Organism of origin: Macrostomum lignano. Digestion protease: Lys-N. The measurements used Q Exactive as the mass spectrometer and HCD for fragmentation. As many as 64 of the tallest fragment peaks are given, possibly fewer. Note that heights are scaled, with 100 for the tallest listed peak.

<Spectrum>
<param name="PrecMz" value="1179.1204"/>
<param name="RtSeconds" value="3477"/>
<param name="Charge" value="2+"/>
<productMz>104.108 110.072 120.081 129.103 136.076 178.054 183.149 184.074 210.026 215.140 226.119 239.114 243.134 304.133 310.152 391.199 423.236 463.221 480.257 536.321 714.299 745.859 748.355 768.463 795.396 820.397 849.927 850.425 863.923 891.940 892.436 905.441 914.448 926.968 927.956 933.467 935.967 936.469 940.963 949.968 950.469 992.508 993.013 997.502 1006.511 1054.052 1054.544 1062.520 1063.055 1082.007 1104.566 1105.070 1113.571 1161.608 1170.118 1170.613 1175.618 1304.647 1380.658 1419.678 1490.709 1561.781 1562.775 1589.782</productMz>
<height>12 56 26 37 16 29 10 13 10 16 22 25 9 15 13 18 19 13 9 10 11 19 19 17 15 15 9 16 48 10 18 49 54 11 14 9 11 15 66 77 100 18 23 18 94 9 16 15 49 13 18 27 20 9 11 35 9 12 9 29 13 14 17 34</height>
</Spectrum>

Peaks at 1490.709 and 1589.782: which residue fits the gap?
Here the gap is 99.073, a match for valine (V) with its residue mass of 99.068.

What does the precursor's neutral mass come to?
2356.226 Da, found by subtracting 1.00728 from the m/z and multiplying the difference by 2.

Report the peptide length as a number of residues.
20 residues.

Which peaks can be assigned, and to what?
768.46  y7
820.40  b6
1062.52  b8 +LE
1175.62  b9 +L
1304.65  b10 +E
1419.68  b11 +D
1490.71  b12 +A
745.86  b12^2
1589.78  b13 +V
795.40  b13^2
863.92  b14^2 +H
914.45  b15^2 +T
949.97  b16^2 +A
1006.51  b17^2 +I
1063.06  b18^2 +L
1113.57  b19^2 +T
215.14  y2-18
905.44  b15-18^2
940.96  b16-18^2
997.50  b17-18^2
1054.05  b18-18^2
1054.54  b18-17^2
1104.57  b19-18^2
1105.07  b19-17^2
1561.78  a13
1170.12  p-18^2
1170.61  p-17^2
239.11  internal HT
243.13  internal EL
310.15  internal HTA
423.24  internal HTAI
110.07  imm H
136.08  imm Y
950.47  b16^2 iso1
1562.78  a13 iso1

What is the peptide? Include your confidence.
KRYNEELELEDAVHTAILTL
How sure: 99%
Alternatives: none

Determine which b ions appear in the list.
b6, b8, b9, b10, b11, b12, b13, b14, b15, b16, b17, b18 and b19.

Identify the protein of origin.
Proteasome subunit alpha type (BOX15_Mlig017467g1, A0A267E819), residues 183 to 202 (other genes whose proteins hold it: 3).